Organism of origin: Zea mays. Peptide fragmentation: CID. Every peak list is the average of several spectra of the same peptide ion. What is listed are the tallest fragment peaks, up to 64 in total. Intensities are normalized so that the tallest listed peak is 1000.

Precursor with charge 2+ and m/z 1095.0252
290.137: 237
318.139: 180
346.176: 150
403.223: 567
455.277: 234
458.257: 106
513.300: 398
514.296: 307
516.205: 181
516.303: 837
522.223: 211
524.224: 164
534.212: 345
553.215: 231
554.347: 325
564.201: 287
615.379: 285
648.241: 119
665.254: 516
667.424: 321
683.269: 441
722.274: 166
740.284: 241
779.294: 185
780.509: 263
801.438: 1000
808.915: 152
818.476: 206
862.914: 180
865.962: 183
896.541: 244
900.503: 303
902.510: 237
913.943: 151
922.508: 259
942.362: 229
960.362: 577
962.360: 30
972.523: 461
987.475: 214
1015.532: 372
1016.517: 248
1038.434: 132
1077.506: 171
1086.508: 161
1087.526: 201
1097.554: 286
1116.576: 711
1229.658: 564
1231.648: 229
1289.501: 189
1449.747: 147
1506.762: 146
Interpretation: SEFTSMGGYLTDVGEVILDR
Posterior probability: 99%
Mods: none
Elemental formula: C95H149N23O34S
Calculated mass: 2188.0358 Da
Matched intensity: 57%
Bonds covered: 12 of 19
Residues the ladder does not order: S1-T4, S5-M6, G8-Y9, G14-E15, D19-R20
Matched peaks: y7 = 801.438 | y4 = 516.303 | y10 = 1116.576 | b9 = 960.362 | y3 = 403.223 | y11 = 1229.658 | b6-H2O = 665.254 | b6 = 683.269 | y9 = 1015.532 | b5-H2O = 534.212 | y8 = 900.503 | y5 = 615.379 | b7 = 740.284 | y2 = 290.137 | EVIL internal = 455.277 | b9-H2O = 942.362 | b12 = 1289.501 | b8-H2O = 779.294 | y16++ = 862.914 | b7-H2O = 722.274 | parent-NH3++ = 1086.508 | y13 = 1449.747 | y14 = 1506.762